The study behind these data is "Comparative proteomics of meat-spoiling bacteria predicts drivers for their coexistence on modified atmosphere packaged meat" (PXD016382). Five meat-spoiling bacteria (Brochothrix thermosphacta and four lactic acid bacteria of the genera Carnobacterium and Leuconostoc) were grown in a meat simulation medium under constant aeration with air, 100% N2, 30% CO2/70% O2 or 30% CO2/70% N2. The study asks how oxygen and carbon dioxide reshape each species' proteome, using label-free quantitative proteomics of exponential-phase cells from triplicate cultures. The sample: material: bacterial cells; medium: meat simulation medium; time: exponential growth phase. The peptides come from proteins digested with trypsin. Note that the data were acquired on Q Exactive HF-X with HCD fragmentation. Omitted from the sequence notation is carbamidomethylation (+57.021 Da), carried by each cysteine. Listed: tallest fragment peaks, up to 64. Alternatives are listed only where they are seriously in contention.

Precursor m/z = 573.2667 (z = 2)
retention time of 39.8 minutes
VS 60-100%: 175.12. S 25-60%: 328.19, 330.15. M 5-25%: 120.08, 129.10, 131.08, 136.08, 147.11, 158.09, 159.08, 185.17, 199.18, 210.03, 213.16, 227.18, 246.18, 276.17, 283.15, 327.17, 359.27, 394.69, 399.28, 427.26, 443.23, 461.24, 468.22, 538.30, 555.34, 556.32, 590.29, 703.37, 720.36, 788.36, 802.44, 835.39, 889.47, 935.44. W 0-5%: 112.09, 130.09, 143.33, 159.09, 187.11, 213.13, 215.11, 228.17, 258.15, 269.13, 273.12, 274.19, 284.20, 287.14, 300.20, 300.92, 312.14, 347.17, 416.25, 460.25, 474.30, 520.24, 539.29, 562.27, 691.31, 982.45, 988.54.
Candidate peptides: {"YFDSLSEER": "99%"}
Elemental formula: C50H72N12O19
Calculated mass: 1144.5037 Da
Observed mass: 1144.519 Da
Stretches of unproven order: S4-L5, S6-E8
Peak labels:
y1	175.12
y4	520.24
y6	720.36
y7	835.39
y8	982.45
y1-NH3	158.09
y2-NH3	287.14
a2	283.15
Imm-R-NH3	112.09
Imm-F	120.08
Imm-Y	136.08